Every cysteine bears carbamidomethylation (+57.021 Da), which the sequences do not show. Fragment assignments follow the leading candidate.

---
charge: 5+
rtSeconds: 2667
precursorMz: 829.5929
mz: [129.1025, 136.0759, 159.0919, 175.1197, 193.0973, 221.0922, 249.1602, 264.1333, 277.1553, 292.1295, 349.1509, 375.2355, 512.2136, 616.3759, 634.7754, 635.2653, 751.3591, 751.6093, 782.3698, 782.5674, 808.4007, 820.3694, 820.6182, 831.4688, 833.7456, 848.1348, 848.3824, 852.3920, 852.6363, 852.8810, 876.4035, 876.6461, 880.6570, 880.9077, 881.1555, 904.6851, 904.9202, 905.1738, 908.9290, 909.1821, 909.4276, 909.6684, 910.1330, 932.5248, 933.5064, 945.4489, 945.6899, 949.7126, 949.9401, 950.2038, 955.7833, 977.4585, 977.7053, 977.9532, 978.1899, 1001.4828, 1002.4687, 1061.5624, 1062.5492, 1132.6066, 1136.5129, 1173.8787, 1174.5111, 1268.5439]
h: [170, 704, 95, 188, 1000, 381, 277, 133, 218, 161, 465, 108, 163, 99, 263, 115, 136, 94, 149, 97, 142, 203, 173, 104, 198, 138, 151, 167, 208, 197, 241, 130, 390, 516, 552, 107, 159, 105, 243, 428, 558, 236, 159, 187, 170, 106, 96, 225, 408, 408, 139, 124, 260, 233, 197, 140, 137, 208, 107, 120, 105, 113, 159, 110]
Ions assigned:
  136.08 immonium Y
  159.09 immonium W
  175.12 y(1)+
  193.10 a(2)+
  221.09 b(2)+
  349.15 b(3)+
  375.24 y(3)+
  512.21 b(4)+
  616.38 y(5)+
  831.47 y(7)+
  833.75 y(20)+++
  932.52 y(8)+
  955.78 y(24)+++
  1001.48 y(25)+++
  1061.56 y(9)+
  1132.61 y(10)+
  1173.88 y(29)+++
Ranked matches: {"GYQYILECDHHGGDYKHWREWGSHAQ(+0.98)TSQIQSIR": "70%", "GYQYILECDHHGGDYKHWREWGSHAQTSQIQSIR isolated at M+1": "15%"}
Neutral mass: 4142.928 Da

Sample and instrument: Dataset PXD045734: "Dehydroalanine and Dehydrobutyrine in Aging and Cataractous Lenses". Taxon: Homo sapiens. The sample: material: lens fiber cells; extract: urea-insoluble fraction; lens region: inner nucleus. Proteolysis was carried out with trypsin. Data were collected with HCD fragmentation on Q Exactive.